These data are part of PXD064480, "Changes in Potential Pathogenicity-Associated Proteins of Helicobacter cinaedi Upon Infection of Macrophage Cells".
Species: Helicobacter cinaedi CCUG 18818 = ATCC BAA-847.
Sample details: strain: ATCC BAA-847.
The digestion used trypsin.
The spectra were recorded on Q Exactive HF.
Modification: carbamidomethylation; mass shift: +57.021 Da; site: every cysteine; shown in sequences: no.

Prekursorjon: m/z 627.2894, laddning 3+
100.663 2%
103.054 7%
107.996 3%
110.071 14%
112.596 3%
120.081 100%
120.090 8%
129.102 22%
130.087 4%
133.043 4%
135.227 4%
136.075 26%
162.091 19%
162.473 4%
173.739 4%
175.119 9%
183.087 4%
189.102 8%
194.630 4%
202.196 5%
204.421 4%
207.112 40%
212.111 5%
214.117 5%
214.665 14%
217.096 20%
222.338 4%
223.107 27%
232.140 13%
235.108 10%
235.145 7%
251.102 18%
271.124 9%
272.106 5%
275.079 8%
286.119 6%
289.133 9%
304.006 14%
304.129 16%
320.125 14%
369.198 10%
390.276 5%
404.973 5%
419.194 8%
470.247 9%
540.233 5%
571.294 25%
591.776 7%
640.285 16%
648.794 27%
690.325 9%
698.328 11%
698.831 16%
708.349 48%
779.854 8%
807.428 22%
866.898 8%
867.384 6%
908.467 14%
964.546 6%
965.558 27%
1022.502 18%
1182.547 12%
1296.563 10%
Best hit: FSSYVNCNTVHTTHGR - 0.99
Precursor error: +1.7 ppm; Share of listed intensity explained: 67%; Backbone bonds with an ion: 14 of 15; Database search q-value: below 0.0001; Protein match: 2-oxoglutarate-acceptor oxidoreductase subunit OorB (oorB, A0ABN0B8A6); Organism: Helicobacter cinaedi; Order taken from the database: Y4-V5
Explained peaks: y1 (175.119), y2 (232.140), y3 (369.198), y4 (470.247), y5 (571.294), y6 (708.349), y7 (807.428), y8 (908.467), y9 (1022.502), y10 (1182.547), y10²⁺ (591.776), y11 (1296.563), y11²⁺ (648.794), y13²⁺ (779.854), y15²⁺ (866.898), b2 (235.108), b6 (698.328), y11-NH3²⁺ (640.285), b2-H2O (217.096), b3-H2O (304.129), a2 (207.112), int. VN (214.117), int. SY-CO (223.107), int. SY (251.102), int. NC (275.079), imm(H) (110.071), imm(F) (120.081), imm(C(cam)) (133.043), imm(Y) (136.075)